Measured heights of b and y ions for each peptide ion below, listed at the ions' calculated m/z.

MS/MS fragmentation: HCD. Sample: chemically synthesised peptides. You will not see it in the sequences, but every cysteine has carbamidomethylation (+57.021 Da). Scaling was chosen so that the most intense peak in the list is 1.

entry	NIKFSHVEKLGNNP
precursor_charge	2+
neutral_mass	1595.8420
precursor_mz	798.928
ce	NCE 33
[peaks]
mz=116.071 int=0.414 <y1>
mz=228.134 int=0.586 <b2>
mz=230.114 int=0.276 <y2>
mz=356.229 int=0.207 <b3>
mz=503.298 int=0.448 <b4>
mz=542.301 int=0.276 <b9++>
mz=590.330 int=0.241 <b5>
mz=598.843 int=0.207 <b10++>
mz=642.357 int=0.276 <y6>
mz=684.375 int=0.483 <b12++>
mz=685.365 int=0.689 <y12++>
mz=727.389 int=0.276 <b6>
mz=741.397 int=0.793 <b13++>
mz=741.907 int=1.000 <y13++>
mz=771.400 int=0.448 <y7>
mz=826.457 int=0.448 <b7>
mz=870.468 int=0.241 <y8>
mz=955.500 int=0.276 <b8>
mz=1007.527 int=0.276 <y9>
mz=1083.595 int=0.207 <b9>
mz=1094.559 int=0.310 <y10>
mz=1241.627 int=0.241 <y11>

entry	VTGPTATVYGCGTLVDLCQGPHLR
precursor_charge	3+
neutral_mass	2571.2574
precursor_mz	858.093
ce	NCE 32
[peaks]
mz=175.119 int=0.200 <y1>
mz=201.123 int=0.180 <b2>
mz=258.145 int=0.020 <b3>
mz=288.203 int=0.170 <y2>
mz=290.172 int=0.020 <y5++>
mz=355.198 int=0.050 <b4>
mz=425.262 int=0.050 <y3>
mz=434.216 int=0.050 <y7++>
mz=456.245 int=0.030 <b5>
mz=490.758 int=0.100 <y8++>
mz=522.315 int=0.260 <y4>
mz=527.282 int=0.130 <b6>
mz=548.272 int=0.090 <y9++>
mz=579.336 int=0.500 <y5>
mz=597.806 int=0.080 <y10++>
mz=628.330 int=0.070 <b7>
mz=654.348 int=0.070 <y11++>
mz=704.872 int=0.030 <y12++>
mz=707.395 int=0.300 <y6>
mz=727.398 int=0.070 <b8>
mz=733.383 int=0.080 <y13++>
mz=813.398 int=0.130 <y14++>
mz=841.909 int=0.270 <y15++>
mz=867.425 int=0.580 <y7>
mz=923.440 int=0.470 <y16++>
mz=972.975 int=0.150 <y17++>
mz=980.509 int=0.530 <y8>
mz=1023.498 int=0.210 <y18++>
mz=1059.017 int=0.120 <y19++>
mz=1095.536 int=1.000 <y9>
mz=1109.541 int=0.060 <y20++>
mz=1158.067 int=0.020 <y21++>
mz=1164.535 int=0.020 <b12>
mz=1186.578 int=0.040 <y22++>
mz=1194.605 int=0.590 <y10>
mz=1307.689 int=0.230 <y11>
mz=1408.737 int=0.060 <y12>
mz=1465.758 int=0.170 <y13>
mz=1625.789 int=0.050 <y14>
mz=1682.810 int=0.110 <y15>
mz=1845.873 int=0.090 <y16>

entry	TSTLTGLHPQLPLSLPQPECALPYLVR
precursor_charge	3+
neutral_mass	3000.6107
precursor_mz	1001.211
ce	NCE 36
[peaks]
mz=175.119 int=0.100 <y1>
mz=189.087 int=0.030 <b2>
mz=274.187 int=0.030 <y2>
mz=387.271 int=0.020 <y3>
mz=403.219 int=0.030 <b4>
mz=550.335 int=0.010 <y4>
mz=561.288 int=0.010 <b6>
mz=609.321 int=0.110 <y10++>
mz=647.388 int=0.430 <y5>
mz=674.372 int=0.030 <b7>
mz=760.472 int=0.120 <y6>
mz=811.431 int=0.210 <b8>
mz=831.509 int=0.130 <y7>
mz=908.484 int=0.010 <b9>
mz=991.539 int=0.250 <y8>
mz=1036.542 int=0.110 <b10>
mz=1120.582 int=0.100 <y9>
mz=1149.626 int=0.230 <b11>
mz=1217.635 int=1.000 <y10>
mz=1345.693 int=0.050 <y11>
mz=1359.763 int=0.040 <b13>
mz=1442.746 int=0.440 <y12>
mz=1446.795 int=0.060 <b14>
mz=1559.879 int=0.070 <b15>

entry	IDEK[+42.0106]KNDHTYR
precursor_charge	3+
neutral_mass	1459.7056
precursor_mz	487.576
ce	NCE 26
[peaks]
mz=175.119 int=0.020 <y1>
mz=229.118 int=0.110 <b2>
mz=288.648 int=0.050 <y4++>
mz=338.182 int=0.030 <y2>
mz=346.162 int=0.010 <y5++>
mz=358.161 int=0.020 <b3>
mz=403.183 int=0.030 <y6++>
mz=439.230 int=0.080 <y3>
mz=443.219 int=0.010 <b7++>
mz=467.230 int=0.080 <y7++>
mz=511.749 int=0.020 <b8++>
mz=528.266 int=0.010 <b4>
mz=552.283 int=0.170 <y8++>
mz=576.289 int=0.060 <y4>
mz=616.805 int=0.350 <y9++>
mz=674.318 int=1.000 <y10++>
mz=691.316 int=0.020 <y5>
mz=805.359 int=0.040 <y6>
mz=885.431 int=0.010 <b7>
mz=933.454 int=0.020 <y7>

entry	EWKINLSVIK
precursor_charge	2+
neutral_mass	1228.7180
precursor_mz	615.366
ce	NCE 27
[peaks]
mz=147.113 int=0.420 <y1>
mz=260.197 int=0.360 <y2>
mz=316.129 int=0.200 <b2>
mz=359.265 int=0.080 <y3>
mz=444.224 int=0.050 <b3>
mz=446.297 int=0.180 <y4>
mz=457.805 int=0.670 <y8++>
mz=485.771 int=0.030 <b8++>
mz=550.845 int=0.750 <y9++>
mz=557.308 int=0.130 <b4>
mz=559.381 int=0.110 <y5>
mz=671.351 int=0.020 <b5>
mz=673.424 int=0.770 <y6>
mz=784.435 int=0.030 <b6>
mz=786.508 int=1.000 <y7>
mz=871.467 int=0.040 <b7>
mz=914.603 int=0.650 <y8>
mz=970.536 int=0.120 <b8>
mz=1083.620 int=0.060 <b9>

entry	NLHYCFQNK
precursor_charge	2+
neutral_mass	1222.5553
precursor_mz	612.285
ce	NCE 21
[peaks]
mz=147.113 int=0.030 <y1>
mz=228.134 int=0.050 <b2>
mz=261.156 int=0.070 <y2>
mz=365.193 int=0.220 <b3>
mz=498.721 int=1.000 <y7++>
mz=528.257 int=0.060 <b4>
mz=536.283 int=0.030 <y4>
mz=555.263 int=0.080 <y8++>
mz=688.287 int=0.040 <b5>
mz=696.313 int=0.110 <y5>
mz=835.356 int=0.050 <b6>
mz=859.377 int=0.310 <y6>
mz=963.414 int=0.090 <b7>
mz=996.436 int=0.210 <y7>
mz=1077.457 int=0.040 <b8>